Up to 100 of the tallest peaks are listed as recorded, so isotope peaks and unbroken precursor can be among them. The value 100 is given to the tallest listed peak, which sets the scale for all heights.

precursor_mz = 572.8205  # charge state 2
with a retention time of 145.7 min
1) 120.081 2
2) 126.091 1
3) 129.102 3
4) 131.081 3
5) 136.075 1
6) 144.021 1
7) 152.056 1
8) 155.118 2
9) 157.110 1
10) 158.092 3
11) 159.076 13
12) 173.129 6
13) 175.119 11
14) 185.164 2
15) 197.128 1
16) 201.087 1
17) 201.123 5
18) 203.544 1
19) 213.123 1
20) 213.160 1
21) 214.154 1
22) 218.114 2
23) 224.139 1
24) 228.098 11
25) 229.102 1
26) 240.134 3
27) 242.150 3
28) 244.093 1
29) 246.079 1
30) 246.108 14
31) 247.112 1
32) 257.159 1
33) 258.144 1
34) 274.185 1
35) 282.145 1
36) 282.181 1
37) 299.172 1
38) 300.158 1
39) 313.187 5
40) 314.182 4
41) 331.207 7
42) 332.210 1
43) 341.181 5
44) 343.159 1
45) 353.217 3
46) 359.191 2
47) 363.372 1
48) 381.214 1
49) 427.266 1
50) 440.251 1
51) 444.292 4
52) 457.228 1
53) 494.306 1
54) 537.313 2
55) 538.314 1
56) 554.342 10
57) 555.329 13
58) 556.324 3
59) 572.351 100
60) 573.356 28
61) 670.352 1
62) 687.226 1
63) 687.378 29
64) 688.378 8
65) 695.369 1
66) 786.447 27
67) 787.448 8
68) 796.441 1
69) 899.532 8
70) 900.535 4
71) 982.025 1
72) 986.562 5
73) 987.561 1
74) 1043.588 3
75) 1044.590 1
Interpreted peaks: y1 175.119, y2 274.185, y3 331.207, y4 444.292, y6 687.378, y7 786.447, y8 899.532, y9 986.562, y10 1043.588, b2 159.076, b3 246.108, b4 359.191, y1-NH3 158.092, y2-NH3 257.159, y3-NH3 314.182, y4-NH3 427.266, y5-NH3 555.329, y6-NH3 670.352, b3-H2O 228.098, b4-H2O 341.181, b5-H2O 440.251, a2 131.081, a3 218.114, internal SL-CO 173.129, internal LV-CO 185.164, internal SL 201.123, internal LV 213.160, internal QL-CO 214.154, internal GSL-H2O 240.134, internal QL 242.150, internal DQ 244.093, internal GSL 258.144, internal QLG 299.172, internal VDQ 343.159, b3-H2O 13C 229.102, b3 13C 247.112, y3 13C 332.210, y6 13C 688.378, y7 13C 787.448, y8 13C 900.535, y9 13C 987.561, y10 13C 1044.590
Ranking: {"TGSLVDQLGVR": "99%"}
PTMs: none
Elemental formula: C48H85N15O17
Intensity explained: 55%
Bonds covered: 9 of 10
From protein: Alkyl hydroperoxide reductase C (ahpC, Q1LLZ7)
Protein positions: 111-121
Precursor neutral mass: 1143.626 Da
Residues the ladder does not order: D6-Q7

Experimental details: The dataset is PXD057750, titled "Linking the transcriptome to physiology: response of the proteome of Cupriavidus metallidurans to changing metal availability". In terms of species, the sample is from Cupriavidus metallidurans CH34. Recorded for this sample: medium: Tris-buffered mineral salt medium with sodium gluconate. enzyme=trypsin. Run on Orbitrap Exploris 480, fragmented with HCD.